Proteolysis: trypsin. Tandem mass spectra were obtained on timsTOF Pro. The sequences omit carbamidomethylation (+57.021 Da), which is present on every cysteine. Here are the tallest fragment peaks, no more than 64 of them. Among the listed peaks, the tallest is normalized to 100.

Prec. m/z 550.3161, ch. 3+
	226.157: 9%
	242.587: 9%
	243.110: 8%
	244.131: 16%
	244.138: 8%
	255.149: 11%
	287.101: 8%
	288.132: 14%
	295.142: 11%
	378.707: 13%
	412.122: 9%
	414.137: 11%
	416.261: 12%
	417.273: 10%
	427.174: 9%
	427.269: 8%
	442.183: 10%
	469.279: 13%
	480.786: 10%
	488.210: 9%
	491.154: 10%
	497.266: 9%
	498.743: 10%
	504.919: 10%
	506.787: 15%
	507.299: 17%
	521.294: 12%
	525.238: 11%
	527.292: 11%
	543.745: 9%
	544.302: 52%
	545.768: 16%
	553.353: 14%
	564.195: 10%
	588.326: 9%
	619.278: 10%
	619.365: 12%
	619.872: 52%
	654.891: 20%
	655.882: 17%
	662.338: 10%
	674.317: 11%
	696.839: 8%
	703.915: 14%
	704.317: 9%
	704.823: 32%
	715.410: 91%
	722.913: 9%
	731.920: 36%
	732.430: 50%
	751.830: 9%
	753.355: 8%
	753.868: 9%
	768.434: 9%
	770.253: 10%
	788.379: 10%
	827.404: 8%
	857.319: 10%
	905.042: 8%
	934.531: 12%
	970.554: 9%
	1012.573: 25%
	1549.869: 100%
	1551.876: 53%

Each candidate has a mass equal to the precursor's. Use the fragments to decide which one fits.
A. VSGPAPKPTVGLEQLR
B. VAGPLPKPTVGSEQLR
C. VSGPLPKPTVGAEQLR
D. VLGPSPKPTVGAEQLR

VSGPAPKPTVGLEQLR (A). b and y ions matched in the spectrum: 10 for A, 2 for B, 5 for C and 2 for D.

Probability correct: 0.99
What each peak is:
mz,ion
244.131,b3
416.261,y3
469.279,y13^3
506.787,y9^2
527.292,y4-18
544.302,b12-17^2
619.365,y11^2
654.891,y12^2
715.410,y6
722.913,y14-18^2
731.920,y14^2
934.531,b10
1012.573,y9
1549.869,y15